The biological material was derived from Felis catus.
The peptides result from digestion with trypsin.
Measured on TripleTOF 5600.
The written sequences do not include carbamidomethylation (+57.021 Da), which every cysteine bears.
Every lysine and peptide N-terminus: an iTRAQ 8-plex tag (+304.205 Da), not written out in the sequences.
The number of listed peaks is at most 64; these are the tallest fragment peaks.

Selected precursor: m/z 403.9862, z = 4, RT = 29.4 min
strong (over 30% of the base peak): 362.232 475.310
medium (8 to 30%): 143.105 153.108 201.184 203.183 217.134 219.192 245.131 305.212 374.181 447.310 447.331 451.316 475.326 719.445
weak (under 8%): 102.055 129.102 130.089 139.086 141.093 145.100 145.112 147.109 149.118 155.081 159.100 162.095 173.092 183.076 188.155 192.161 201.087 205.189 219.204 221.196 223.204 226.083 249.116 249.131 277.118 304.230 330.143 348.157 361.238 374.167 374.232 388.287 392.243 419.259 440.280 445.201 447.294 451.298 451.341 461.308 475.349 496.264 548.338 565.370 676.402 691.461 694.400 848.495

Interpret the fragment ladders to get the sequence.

Neutral precursor mass: 1611.916 Da, from m/z 403.9862 at charge 4+.

Here is the y series, read from the C-terminus and starting from water plus a proton (19.018):
y1 451.316: +432.298 = K(+304.21)
y2 565.370: +114.054 = N
y3 694.400: +129.030 = E
Beyond the last y ion, up to the whole peptide (MH+): 918.52 = a gap of unknown composition

b-ion series, N-terminus onward, starting at 1.007 (a proton):
b1 362.232: +361.225 = G with the terminal +304.21
b2 475.326: +113.094 = L/I
b4 719.445: +244.119 = tentatively F + P, or L/I + M, order unknown
b5 848.495: +129.050 = E

Joining the ladders at b 848.495 and y 694.400: 71.04 = A

From these steps alone: GL<gap 244.119>EAENK. Read L as L or I.

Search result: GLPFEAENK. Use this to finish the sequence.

244.119 Da is PF, whose residues add up to 244.121.
Total: 1611.908 Da calculated, 1611.916 Da from the precursor.

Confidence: high
Annotated peaks: b1 at 362.232, b2 at 475.326, y1 at 451.316, a2 at 447.331, b4 at 719.445, y2 at 565.370, imm(E) at 102.055, int. FEA at 348.157, b5 at 848.495, y2-17 at 548.338, y3 at 694.400, y3-18 at 676.402